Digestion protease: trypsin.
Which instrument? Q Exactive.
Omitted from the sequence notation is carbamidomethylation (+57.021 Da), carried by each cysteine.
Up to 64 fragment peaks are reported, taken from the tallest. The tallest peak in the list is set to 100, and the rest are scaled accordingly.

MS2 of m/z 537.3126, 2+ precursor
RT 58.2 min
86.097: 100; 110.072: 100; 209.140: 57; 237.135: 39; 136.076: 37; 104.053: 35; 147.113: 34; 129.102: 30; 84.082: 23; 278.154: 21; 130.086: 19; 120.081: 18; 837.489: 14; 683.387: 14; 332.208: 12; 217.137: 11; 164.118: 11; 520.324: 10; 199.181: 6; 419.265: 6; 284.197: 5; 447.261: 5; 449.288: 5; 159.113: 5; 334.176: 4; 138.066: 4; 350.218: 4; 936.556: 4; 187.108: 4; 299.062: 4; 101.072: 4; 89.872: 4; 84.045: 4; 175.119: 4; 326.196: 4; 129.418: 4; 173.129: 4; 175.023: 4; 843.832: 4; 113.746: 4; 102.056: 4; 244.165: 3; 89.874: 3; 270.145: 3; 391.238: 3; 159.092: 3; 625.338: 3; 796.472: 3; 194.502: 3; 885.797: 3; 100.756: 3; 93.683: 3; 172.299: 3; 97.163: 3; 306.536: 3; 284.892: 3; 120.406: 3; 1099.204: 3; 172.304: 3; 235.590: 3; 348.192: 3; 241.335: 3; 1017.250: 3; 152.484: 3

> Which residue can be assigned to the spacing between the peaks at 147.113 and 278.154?
A gap of 131.041 fits methionine (M), residue mass 131.040.

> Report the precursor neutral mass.
Taking the proton mass 1.00728 off the m/z and then multiplying by 2 gives 1072.611 Da.

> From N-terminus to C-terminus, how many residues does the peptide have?
It contains 9 residues.

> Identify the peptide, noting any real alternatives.
HVLVAYIMK
Reliability: 0.99

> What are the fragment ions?
84.082: K-NH3 immonium, 86.097: L/I immonium, 104.053: M immonium, 110.072: H immonium, 129.102: y1-H2O, 130.086: y1-NH3, 136.076: Y immonium, 147.113: y1, 209.140: a2, 237.135: b2, 278.154: y2, 284.197: internal LVA, 332.208: b3-H2O, 334.176: internal VAY, 348.192: internal AYI, 350.218: b3, 391.238: y3, 447.261: internal LVAY, 449.288: b4, 520.324: b5, 625.338: y5, 683.387: b6, 796.472: b7, 837.489: y7, 936.556: y8

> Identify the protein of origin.
ribulose-bisphosphate carboxylase (rbcL, A0A1Q9DR79, Symbiodinium microadriaticum), residues 350 to 358; it is shared, with other genes numbering 2.